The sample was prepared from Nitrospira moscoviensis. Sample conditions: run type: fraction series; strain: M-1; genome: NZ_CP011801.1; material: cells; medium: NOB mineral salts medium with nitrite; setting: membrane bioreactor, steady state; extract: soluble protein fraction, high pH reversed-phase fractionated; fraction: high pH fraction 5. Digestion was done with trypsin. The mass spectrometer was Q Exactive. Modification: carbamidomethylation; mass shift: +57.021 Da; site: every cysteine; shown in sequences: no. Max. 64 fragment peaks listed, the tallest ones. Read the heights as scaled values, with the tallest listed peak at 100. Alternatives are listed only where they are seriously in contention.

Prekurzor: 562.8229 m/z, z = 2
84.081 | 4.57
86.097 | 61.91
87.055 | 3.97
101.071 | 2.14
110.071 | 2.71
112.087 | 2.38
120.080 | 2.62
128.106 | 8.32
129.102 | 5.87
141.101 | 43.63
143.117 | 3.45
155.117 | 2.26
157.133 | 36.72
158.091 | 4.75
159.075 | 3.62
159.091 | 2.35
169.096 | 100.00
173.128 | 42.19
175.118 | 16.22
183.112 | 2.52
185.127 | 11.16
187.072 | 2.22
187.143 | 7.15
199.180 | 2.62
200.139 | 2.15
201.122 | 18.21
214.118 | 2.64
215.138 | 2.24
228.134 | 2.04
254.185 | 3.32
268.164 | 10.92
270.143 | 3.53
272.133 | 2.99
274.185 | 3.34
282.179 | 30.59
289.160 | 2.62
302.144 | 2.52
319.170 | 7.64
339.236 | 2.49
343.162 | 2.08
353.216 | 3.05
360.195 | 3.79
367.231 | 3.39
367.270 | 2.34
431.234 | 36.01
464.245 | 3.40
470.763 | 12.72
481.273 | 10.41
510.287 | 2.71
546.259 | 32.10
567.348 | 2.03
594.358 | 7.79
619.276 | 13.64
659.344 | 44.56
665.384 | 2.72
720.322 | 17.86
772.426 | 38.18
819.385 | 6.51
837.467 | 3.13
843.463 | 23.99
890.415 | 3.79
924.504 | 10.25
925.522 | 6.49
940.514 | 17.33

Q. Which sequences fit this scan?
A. AIPAILDAANR 99%

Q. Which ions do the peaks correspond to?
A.
mz,ion
86.10,imm. L/I
87.06,imm. N
112.09,imm. R-NH3
141.10,internal PA-CO
157.13,a2
158.09,y1-NH3
159.08,internal DA-CO
169.10,internal PA
175.12,y1
185.13,b2
187.07,internal DA
254.19,a3
272.13,y2-NH3
282.18,b3
289.16,y2
353.22,b4
360.20,y3
431.23,y4
470.76,y9^2
510.29,internal PAILD
546.26,y5
659.34,y6
772.43,y7
843.46,y8
940.51,y9